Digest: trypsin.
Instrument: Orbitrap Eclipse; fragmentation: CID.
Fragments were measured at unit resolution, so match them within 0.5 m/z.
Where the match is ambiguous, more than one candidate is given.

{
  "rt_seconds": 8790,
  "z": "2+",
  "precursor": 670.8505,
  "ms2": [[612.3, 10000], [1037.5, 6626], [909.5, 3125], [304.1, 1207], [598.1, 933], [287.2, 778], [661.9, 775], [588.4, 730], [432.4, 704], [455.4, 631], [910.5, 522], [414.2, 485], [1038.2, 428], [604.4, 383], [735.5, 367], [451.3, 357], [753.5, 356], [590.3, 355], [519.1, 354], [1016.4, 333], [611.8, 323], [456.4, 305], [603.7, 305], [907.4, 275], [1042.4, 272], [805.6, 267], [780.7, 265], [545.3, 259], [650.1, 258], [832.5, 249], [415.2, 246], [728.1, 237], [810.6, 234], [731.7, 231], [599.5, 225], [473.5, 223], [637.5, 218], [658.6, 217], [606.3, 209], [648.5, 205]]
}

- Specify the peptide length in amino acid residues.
  It has 8 residues.

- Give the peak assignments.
  1037.5	b6
909.5	b5
304.1	y2
432.4	y3
910.5	b5 M+1
414.2	y3-H2O
753.5	b3
810.6	b4
606.3	b2

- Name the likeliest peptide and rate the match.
  (tmtpro)-DWFGVQWV, probability 0.99